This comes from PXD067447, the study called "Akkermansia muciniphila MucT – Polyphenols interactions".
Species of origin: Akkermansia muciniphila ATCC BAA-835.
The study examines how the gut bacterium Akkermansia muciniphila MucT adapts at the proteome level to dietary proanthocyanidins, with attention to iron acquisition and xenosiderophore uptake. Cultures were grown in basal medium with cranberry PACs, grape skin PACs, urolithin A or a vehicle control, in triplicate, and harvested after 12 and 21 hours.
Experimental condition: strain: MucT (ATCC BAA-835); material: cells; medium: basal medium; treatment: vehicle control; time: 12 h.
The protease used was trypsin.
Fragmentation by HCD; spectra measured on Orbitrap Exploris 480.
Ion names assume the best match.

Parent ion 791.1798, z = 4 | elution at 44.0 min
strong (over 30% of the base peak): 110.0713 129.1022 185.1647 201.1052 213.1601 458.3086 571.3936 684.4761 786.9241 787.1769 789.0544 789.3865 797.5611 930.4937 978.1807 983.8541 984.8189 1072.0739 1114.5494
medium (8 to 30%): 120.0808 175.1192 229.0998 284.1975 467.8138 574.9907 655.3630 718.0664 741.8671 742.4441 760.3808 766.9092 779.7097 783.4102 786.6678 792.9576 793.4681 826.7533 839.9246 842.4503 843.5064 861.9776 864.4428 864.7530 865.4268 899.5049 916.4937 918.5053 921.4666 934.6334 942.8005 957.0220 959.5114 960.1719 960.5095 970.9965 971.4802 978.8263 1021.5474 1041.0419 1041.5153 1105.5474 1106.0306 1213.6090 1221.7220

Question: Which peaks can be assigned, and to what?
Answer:
- 110.0713: imm H
- 175.1192: y1
- 185.1647: a2
- 213.1601: b2
- 284.1975: b3
- 458.3086: y4
- 467.8138: y8(2+)
- 571.3936: y5
- 684.4761: y6
- 742.4441: y13(2+)
- 786.6678: precursor-H2O(4+)
- 786.9241: precursor-NH3(4+)
- 787.1769: precursor-NH3(4+) M+1
- 789.0544: b21(3+)
- 789.3865: b14(2+)
- 792.9576: y14(2+)
- 797.5611: y7
- 826.7533: b22(3+)
- 839.9246: b15(2+)
- 864.4428: b23(3+)
- 916.4937: y24(3+)
- 918.5053: y16(2+)
- 921.4666: b16(2+)
- 934.6334: y8
- 960.1719: y25(3+)
- 960.5095: y25(3+) M+1
- 970.9965: b17(2+)
- 983.8541: y26(3+)
- 1021.5474: y27(3+)
- 1041.5153: b19-NH3(2+)
- 1105.5474: b20-H2O(2+)
- 1106.0306: b20-NH3(2+)
- 1114.5494: b20(2+)
- 1213.6090: b11
- 1221.7220: y11

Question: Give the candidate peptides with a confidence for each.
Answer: VLAMANREAQELNHTYVGTEHLLLGLIR
Confidence: secure
Other possibilities: none

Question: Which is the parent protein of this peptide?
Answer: ATPase AAA-2 domain protein (Amuc_0059, B2ULB6), residues 87 to 114.

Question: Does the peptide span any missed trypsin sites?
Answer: 1 (after R7).